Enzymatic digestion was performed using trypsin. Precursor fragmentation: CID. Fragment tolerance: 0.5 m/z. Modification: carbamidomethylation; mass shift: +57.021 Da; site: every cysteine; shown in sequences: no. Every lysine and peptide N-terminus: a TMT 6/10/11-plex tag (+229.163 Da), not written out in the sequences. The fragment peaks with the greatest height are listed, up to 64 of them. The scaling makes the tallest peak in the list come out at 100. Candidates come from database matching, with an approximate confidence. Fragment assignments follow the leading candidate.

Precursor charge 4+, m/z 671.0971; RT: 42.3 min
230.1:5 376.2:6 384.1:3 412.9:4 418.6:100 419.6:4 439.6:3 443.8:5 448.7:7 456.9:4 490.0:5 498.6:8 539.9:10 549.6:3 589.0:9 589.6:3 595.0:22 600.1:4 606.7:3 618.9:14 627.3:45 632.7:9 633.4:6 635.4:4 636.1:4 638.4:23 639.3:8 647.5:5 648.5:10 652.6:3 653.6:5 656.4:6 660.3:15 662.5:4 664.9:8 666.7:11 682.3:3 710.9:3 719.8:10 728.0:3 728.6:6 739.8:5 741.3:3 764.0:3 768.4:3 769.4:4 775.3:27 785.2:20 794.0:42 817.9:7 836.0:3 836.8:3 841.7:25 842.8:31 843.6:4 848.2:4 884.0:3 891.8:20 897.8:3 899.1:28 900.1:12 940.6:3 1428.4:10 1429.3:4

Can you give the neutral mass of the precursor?
2680.359 Da, from (m/z − 1.00728) × 4.

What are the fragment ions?
- 376.2: y1
- 443.8: y5++
- 589.0: y13-H2O+++
- 595.0: y13+++
- 627.3: y8++
- 666.7: precursor-H2O++++
- 719.8: y10-NH3++ or y10-H2O++
- 785.2: b5
- 794.0: y11++
- 891.8: y13++
- 899.1: b6
- 900.1: b6 isotope
- 1428.4: b11
- 1429.3: b11 isotope

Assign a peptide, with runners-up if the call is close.
AYSSFNPVMSDPNRPPCRK
Estimated confidence: 99%

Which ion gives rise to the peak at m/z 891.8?
mz=891.8; ion=y13++; description=the last 13 residues (PVMSDPNRPPCRK), charge 2+

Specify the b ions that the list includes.
b5, b6 and b11.

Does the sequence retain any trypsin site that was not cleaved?
1, on the C-terminal side of R18.